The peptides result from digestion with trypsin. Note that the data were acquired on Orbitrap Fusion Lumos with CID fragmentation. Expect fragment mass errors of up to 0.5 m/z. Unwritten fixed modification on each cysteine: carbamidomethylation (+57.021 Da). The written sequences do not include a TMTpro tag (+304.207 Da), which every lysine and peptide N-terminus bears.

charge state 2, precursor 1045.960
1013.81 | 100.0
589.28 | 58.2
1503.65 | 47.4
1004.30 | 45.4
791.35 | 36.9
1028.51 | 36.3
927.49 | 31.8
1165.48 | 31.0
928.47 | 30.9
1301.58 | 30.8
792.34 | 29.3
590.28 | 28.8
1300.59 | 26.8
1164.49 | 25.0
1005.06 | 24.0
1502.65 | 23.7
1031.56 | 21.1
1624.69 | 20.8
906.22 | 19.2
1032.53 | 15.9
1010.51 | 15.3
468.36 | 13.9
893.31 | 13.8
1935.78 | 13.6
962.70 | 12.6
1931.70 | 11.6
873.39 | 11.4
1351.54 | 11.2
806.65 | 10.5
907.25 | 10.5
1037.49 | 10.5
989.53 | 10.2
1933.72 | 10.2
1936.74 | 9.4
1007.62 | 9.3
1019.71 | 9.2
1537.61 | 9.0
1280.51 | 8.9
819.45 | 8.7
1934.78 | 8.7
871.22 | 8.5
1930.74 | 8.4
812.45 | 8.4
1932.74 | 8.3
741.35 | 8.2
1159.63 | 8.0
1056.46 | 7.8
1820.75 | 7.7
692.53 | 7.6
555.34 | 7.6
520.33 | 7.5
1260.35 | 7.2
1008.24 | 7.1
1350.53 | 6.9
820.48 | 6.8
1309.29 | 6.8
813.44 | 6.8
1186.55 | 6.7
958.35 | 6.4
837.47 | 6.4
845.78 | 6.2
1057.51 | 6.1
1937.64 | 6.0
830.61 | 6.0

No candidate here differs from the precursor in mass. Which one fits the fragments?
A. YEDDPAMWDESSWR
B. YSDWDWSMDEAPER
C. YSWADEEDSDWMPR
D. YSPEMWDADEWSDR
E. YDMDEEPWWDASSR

C, that is, YSWADEEDSDWMPR.

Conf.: very high
Peak assignments:
  589.28 y4
  791.35 y6 +SD
  1164.49 y9 +EED
  1350.53 y11 +AD
  468.36 b1 +Y
  555.34 b2 +S
  741.35 b3 +W
  812.45 b4 +A
  927.49 b5 +D
  1056.46 b6 +E
  1300.59 b8 +ED
  1502.65 b10 +SD
  1028.51 a6
  590.28 y4 isotope
  1057.51 b6 isotope